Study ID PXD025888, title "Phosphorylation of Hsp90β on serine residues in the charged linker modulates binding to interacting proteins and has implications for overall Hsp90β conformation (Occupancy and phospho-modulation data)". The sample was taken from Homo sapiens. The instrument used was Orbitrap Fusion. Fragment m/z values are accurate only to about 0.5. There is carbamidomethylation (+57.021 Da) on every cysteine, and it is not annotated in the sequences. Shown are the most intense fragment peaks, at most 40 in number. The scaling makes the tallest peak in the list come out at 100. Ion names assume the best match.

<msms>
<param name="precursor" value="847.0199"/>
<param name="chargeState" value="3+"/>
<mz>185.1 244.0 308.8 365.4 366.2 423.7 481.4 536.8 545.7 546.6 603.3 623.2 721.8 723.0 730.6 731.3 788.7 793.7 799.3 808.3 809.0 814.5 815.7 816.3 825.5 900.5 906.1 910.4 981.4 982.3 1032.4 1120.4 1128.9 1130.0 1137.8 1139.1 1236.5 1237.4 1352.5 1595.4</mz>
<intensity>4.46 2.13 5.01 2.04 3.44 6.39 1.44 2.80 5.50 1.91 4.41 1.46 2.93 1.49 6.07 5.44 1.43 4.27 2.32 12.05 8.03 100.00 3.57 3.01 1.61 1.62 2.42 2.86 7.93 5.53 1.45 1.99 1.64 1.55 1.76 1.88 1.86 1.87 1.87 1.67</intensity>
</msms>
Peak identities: 308.8 = y4²⁺, 366.2 = y5²⁺, 423.7 = y6²⁺, 545.7 = y8²⁺, 603.3 = y9²⁺, 809.0 = y19³⁺, 981.4 = b8, 1236.5 = b11-H3PO4, 814.5 = prec-H3PO4³⁺, 982.3 = b8 M+1
Plausible peptides:
- LVR(+10)EDENDAS(ph)DDEDDDEK(+8)R(+10)R(+10) (99%)
PTMs: a heavy SILAC label on R3, phosphorylation on S10, a heavy SILAC label on K18, a heavy SILAC label on R19 and a heavy SILAC label on R20 | Precursor error: +0.1 ppm | Intensity explained: 64% | Cleavages seen: 7 of 19 | Protein match: PAX3- and PAX7-binding protein 1 (PAXBP1, Q9Y5B6) | Location: 253-272 | Species: Homo sapiens | Order taken from the database: V2-D8, A9-D11, E13-D14, E17-R20